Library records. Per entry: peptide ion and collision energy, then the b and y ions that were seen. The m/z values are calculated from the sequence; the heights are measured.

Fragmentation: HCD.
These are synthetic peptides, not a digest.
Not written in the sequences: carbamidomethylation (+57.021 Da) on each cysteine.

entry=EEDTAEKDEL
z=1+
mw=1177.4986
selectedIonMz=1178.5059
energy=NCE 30
Product m/z	rel_int [%]	ion
504.266	100	y4
918.369	62	b8
1047.411	46	b9
633.309	39	y5
546.204	31	b5
675.247	27	b6
805.394	21	y7
475.167	15	b4
704.346	14	y6
920.421	12	y8
374.119	11	b3
259.092	10	b2
803.342	8	b7

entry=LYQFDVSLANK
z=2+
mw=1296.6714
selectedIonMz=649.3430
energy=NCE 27
Product m/z	rel_int [%]	ion
893.473	100	y8
1021.531	71	y9
277.155	69	b2
532.309	61	y5
746.404	49	y7
405.213	49	b3
332.193	28	y3
511.269	28	y9 2+
631.377	26	y6
261.156	23	y2
445.277	16	y4
592.801	15	y10 2+
1184.595	10	y10
147.113	6	y1
552.282	5	b4
667.309	4	b5
766.377	3	b6
853.409	1	b7
373.706	1	y7 2+
1037.530	1	b9
966.493	1	b8
316.192	1	y6 2+
1151.573	1	b10

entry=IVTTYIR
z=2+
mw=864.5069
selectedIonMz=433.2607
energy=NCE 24
Product m/z	rel_int [%]	ion
653.362	100	y5
213.160	22	b2
752.430	12	y6
552.314	9	y4
451.266	5	y3
175.119	2	y1
314.207	2	b3
415.255	2	b4
327.184	1	y5 2+
288.203	1	y2
376.719	1	y6 2+
276.661	1	y4 2+
578.318	1	b5

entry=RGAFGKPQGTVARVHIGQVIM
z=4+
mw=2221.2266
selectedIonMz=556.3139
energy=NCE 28
Product m/z	rel_int [%]	ion
654.038	100	b19 3+
621.015	62	b18 3+
691.732	16	b20 3+
150.058	15	y1
263.142	7	y2
578.329	4	b17 3+
559.322	3	b16 3+
578.666	3	y16 3+
521.627	2	b15 3+
931.019	2	b18 2+
550.304	1	b11 2+
617.352	1	b6
781.937	1	b15 2+
980.553	1	b19 2+
547.291	1	y5
713.407	1	b14 2+
866.990	1	b17 2+
489.257	1	b5
500.770	1	b10 2+
450.246	1	b9 2+
432.235	1	b4
421.735	1	b8 2+

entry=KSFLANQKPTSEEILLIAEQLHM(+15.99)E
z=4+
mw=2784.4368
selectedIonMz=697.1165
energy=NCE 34
Product m/z	rel_int [%]	ion
787.415	100	b14 2+
730.873	86	b13 2+
843.957	73	b15 2+
873.377	53	y7
432.155	49	y3
900.499	29	b16 2+
802.340	29	y6
148.060	22	y1
986.461	21	y8
545.239	21	y4
547.324	16	b5
673.297	14	y5
666.347	13	y17 3+
666.351	13	b12 2+
295.096	13	y2
789.425	11	b7
476.287	11	b4
1099.545	8	y9
917.520	8	b8
785.437	6	b21 3+
493.734	5	y8 2+
216.134	5	b2
661.367	5	b6
363.203	4	b3
437.192	3	y7 2+
562.974	3	b15 3+
957.041	3	b17 2+
337.152	2	y5 2+
1212.629	2	y10
525.279	2	b14 3+
808.421	2	y21 3+
792.403	2	y13 2+
601.830	1	b11 2+
550.276	1	y9 2+
401.674	1	y6 2+
558.314	1	b10 2+

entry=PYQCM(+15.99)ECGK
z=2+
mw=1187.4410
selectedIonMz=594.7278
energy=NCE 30
Product m/z	rel_int [%]	ion
928.332	100	y7
261.123	68	b2
1091.396	58	y8
800.274	57	y6
389.182	39	b3
204.134	32	y2
546.201	30	y8 2+
364.165	30	y3
493.208	24	y4
147.113	19	y1
640.243	14	y5

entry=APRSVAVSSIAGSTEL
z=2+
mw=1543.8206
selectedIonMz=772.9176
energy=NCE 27
Product m/z	rel_int [%]	ion
1039.589	100	b11
968.552	93	b10
681.404	80	b7
1096.611	49	b12
855.468	45	b9
520.298	42	b11 2+
577.283	39	y6
1183.643	37	b13
548.809	34	b12 2+
511.299	30	b5
362.192	30	y3
484.780	28	b10 2+
582.336	26	b6
768.436	25	b8
1284.691	22	b14
261.145	22	y2
707.370	17	b15 2+
428.238	17	b9 2+
506.246	16	y5
592.325	12	b13 2+
864.431	8	y9
449.224	7	y4
690.367	6	y7
132.102	6	y1
642.849	6	b14 2+
325.198	4	b3
1413.733	4	b15
412.230	4	b4
777.399	3	y8
737.399	2	y15 2+
963.499	2	y10
384.722	1	b8 2+